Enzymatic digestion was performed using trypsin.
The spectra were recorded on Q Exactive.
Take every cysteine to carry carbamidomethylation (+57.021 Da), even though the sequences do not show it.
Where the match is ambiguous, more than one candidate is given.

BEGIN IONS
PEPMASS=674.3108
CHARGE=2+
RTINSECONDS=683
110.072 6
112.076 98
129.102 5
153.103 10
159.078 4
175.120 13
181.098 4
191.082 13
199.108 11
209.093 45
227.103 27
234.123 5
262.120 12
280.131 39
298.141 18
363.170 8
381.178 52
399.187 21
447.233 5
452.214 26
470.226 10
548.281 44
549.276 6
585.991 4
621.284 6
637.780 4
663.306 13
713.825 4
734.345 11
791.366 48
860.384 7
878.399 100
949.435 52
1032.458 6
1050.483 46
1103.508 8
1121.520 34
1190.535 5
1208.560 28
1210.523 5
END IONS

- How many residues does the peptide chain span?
  The peptide has 15 residues.

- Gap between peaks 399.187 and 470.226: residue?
  The match is alanine (A): gap 71.039, residue mass 71.037.

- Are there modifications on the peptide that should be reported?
  Yes, record acetylation on the N-terminus.

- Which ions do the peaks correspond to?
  {"112.076": "a1", "159.078": "internal SA", "175.120": "y1", "199.108": "a2", "209.093": "b2-H2O", "227.103": "b2", "280.131": "b3-H2O", "298.141": "b3", "381.178": "b4-H2O", "399.187": "b4", "447.233": "y5", "452.214": "b5-H2O", "470.226": "b5", "548.281": "y6", "663.306": "y7", "734.345": "y8", "791.366": "y9", "860.384": "y10-H2O", "878.399": "y10", "949.435": "y11", "1050.483": "y12", "1103.508": "y13-H2O", "1121.520": "y13", "1190.535": "y14-H2O", "1208.560": "y14"}

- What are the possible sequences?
  1. (ac)-PSATASGADTGGSAR, probability 99%

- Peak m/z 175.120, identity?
  m/z 175.120 is y1: the last residue (R), charge 1+.

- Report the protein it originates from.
  J domain-containing protein (FUG_LOCUS55185, A0A2H3G7M6, Gibberella zeae), residues 2 to 16.

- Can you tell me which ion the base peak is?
  The peak at m/z 878.399 is the ion y10, which here means the last 10 residues (SGADTGGSAR), charge 1+.

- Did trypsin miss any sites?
  None present.